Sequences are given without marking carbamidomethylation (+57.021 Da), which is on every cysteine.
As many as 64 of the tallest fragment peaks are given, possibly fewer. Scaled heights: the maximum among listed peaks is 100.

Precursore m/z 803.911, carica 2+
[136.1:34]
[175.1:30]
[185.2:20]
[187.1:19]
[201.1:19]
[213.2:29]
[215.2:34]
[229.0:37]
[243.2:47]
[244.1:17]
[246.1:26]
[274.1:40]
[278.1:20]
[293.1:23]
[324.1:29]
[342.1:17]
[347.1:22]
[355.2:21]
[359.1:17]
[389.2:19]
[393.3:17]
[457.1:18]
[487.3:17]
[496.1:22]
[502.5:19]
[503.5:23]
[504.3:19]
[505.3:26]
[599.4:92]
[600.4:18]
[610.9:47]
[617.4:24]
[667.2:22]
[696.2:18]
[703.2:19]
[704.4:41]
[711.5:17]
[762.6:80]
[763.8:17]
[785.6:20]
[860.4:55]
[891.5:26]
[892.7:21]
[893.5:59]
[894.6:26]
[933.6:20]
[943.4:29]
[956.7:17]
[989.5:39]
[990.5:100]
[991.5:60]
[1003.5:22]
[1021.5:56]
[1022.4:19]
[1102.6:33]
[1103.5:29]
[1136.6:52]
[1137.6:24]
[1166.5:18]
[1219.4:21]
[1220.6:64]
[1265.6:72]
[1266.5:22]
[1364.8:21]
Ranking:
  ELVEDQMYPLTLR: 99%
Share of listed intensity explained: 46% | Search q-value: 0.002
Labelled peaks:
136.1: Y immonium
175.1: y(1)
215.2: a(2)
243.2: b(2)
342.1: b(3)
389.2: y(3)
502.5: y(8)-H2O^2+ or y(4)
599.4: y(5)
600.4: y(5) isotope
762.6: y(6)
763.8: y(6) isotope
893.5: y(7)
894.6: y(7) isotope
990.5: b(8)-H2O
991.5: b(8)-H2O isotope
1021.5: y(8)
1022.4: y(8) isotope
1136.6: y(9)
1137.6: y(9) isotope
1265.6: y(10)
1266.5: y(10) isotope
1364.8: y(11)

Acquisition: Digestion: trypsin. The peptide ions were fragmented by HCD; the mass spectrometer was Orbitrap Fusion. Fragment tolerance: 0.5 m/z.